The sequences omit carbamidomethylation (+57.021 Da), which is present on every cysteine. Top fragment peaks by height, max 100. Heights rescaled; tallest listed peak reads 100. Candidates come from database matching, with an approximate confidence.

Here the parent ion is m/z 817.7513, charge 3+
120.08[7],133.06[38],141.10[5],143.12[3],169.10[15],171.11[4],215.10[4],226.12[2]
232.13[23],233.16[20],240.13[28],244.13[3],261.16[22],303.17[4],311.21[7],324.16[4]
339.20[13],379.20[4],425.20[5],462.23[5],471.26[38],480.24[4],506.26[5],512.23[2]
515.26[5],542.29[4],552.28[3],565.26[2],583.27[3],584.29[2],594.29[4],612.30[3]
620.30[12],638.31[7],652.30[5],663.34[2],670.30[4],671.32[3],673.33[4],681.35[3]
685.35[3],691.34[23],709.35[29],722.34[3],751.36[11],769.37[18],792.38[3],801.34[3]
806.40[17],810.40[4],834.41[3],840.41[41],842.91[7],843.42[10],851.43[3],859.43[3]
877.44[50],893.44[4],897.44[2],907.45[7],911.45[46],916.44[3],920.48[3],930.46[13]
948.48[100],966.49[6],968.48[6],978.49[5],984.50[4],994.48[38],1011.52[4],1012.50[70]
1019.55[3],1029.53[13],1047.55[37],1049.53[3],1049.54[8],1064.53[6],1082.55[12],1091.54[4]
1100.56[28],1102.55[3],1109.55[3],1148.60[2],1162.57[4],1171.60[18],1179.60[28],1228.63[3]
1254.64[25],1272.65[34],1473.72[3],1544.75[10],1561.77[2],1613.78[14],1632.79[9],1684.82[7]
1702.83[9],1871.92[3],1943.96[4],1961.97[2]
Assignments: 133.06 y1 +N, 232.13 y2 +V, 303.17 y3 +A, 471.26 y5 +PA, 542.29 y6 +A, 1082.55 y12, 1179.60 y13 +P, 261.16 b2 +IF, 685.35 b6, 843.42 b8 +SA, 930.46 b9 +S, 1029.53 b10 +V, 1100.56 b11 +A, 1171.60 b12 +A, 1272.65 b13 +T, 215.10 y2-NH3, 612.30 y7-NH3, 1064.53 y12-H2O, 1162.57 y13-NH3, 1011.52 b10-H2O, 1254.64 b13-H2O, 233.16 a2, 226.12 int(AAT-H2O), 240.13 int(APA), 244.13 int(AAT), 324.16 int(PPE), 339.20 int(PAAV), 379.20 int(PPPS), 425.20 int(PPET), 480.24 int(PPPST), 512.23 int(PPETS), 583.27 int(PPETSA), 120.08 immonium F
Call: IFPPETSASVAATPPPSTASAPAAVN
ID confidence: near certain
Modifications: none
Molecular formula: C109H171N27O37
Precursor mass error: -0.3 ppm
Cleavages seen: 14 of 25
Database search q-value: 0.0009
Source protein: Poly [ADP-ribose] polymerase 1 (PARP1, P09874)
Position in protein: 356-381
Organism: Homo sapiens
Measured neutral mass: 2450.232 Da
Peptide ends: one end was not made by the enzyme
Order not fixed by the main ion series: I1-F2, P3-T6, S7-A8, P15-S20, P22-A23

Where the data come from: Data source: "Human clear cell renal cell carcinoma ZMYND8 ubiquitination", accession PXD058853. The sample analysed here came from Homo sapiens. Conditions of this sample: strain: HEK293T; material: cell lysate immunoprecipitate; genotype: overexpression of tagged ZMYND8, ubiquitin and SPOP. Protease for the digest: trypsin. Instrument of acquisition: LTQ Orbitrap Elite. Peaks come from MaxQuant's processed lists, in which most multiply charged fragments are given as 1+.